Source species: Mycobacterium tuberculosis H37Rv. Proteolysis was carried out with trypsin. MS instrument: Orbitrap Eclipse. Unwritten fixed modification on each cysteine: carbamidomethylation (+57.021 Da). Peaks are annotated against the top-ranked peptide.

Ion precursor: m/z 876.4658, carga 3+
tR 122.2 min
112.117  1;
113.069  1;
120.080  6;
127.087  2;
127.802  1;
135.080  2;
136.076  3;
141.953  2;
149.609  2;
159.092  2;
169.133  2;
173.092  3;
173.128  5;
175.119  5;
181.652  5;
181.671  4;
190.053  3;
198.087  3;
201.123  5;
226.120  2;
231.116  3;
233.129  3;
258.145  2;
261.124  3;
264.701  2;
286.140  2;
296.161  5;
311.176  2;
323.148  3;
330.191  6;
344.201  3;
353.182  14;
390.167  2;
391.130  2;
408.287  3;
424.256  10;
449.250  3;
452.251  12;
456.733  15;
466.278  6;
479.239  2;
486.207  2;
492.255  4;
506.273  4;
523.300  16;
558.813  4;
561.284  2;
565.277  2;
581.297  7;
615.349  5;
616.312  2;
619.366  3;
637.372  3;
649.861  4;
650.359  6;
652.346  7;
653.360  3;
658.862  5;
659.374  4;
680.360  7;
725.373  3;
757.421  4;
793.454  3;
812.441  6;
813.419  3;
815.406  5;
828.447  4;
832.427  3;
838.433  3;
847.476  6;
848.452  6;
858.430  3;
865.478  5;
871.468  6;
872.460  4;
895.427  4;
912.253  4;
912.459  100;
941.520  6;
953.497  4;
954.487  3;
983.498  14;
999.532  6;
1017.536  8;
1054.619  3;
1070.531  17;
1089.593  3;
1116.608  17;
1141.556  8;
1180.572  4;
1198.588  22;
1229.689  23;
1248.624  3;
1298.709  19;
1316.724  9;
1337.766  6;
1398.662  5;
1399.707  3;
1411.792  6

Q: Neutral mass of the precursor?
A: Take the m/z, subtract 1.00728, multiply what remains by 3, and you get 2626.376 Da.

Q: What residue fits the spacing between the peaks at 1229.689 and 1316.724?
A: Measured gap 87.035 versus residue mass 87.032: a match to serine (S).

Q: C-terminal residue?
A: R, that is, arginine.

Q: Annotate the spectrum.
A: 136.076: Imm-Y; 173.128: int LS-CO; 175.119: y1; 201.123: int LS; 233.129: int PY-CO; 258.145: int SIG; 261.124: int PY; 286.140: int GVE; 296.161: b3; 353.182: b4; 390.167: int PYE; 424.256: a5; 449.250: y4-NH3; 452.251: b5; 456.733: y8²⁺; 466.278: y4; 492.255: y9²⁺; 506.273: y5-NH3; 523.300: y5; 558.813: b11²⁺; 581.297: b6; 615.349: b12²⁺; 649.861: b13-H2O²⁺; 650.359: b13-NH3²⁺; 652.346: y6; 658.862: b13²⁺; 680.360: b7; 793.454: b8; 815.406: y7; 895.427: y8-NH3; 912.459: y8; 983.498: y9; 999.532: b10-H2O; 1017.536: b10; 1070.531: y10; 1116.608: b11; 1141.556: y11; 1180.572: y12-H2O; 1198.588: y12; 1229.689: b12; 1298.709: b13-H2O; 1316.724: b13; 1411.792: b14-H2O

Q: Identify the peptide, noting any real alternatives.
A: [Gln->pyro-Glu]-QALGVEVLSHVISIGASAPYEGPPPR 99%

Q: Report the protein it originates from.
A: Chorismate synthase (aroC, P9WPY1), residues 157 to 182.